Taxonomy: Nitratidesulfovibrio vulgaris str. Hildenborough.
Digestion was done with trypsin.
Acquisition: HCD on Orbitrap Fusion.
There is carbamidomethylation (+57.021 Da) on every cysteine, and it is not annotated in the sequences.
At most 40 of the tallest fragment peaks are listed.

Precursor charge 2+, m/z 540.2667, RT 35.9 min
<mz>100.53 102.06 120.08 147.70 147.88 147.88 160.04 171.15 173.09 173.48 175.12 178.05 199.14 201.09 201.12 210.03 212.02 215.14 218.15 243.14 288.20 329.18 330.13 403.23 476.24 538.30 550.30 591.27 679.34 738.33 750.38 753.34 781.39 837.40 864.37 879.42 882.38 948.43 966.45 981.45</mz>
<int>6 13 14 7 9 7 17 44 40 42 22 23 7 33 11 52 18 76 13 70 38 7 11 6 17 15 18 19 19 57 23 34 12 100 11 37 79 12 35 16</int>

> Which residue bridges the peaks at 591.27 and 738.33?
The match is phenylalanine (F): gap 147.06, residue mass 147.07.

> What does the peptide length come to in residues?
It contains 9 residues.

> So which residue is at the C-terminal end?
Lysine, written K.

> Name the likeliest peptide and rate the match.
IEVFDEEAK - 0.99

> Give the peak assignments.
102.06 -> imm E | 120.08 -> imm F | 201.12 -> y2-NH3 | 215.14 -> a2 | 218.15 -> y2 | 243.14 -> b2 | 329.18 -> y3-H2O | 330.13 -> int. EEA | 476.24 -> y4 | 591.27 -> y5 | 738.33 -> y6 | 837.40 -> y7 | 948.43 -> y8-H2O | 966.45 -> y8

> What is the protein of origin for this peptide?
GMP synthase [glutamine-hydrolyzing] (guaA, Q72D86), residues 307 to 315.

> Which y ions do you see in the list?
y2, y4, y5, y6, y7 and y8.

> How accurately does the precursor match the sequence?
By calculation the m/z is 540.2664, which means an error of +0.5 ppm.

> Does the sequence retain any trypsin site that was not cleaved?
None were missed.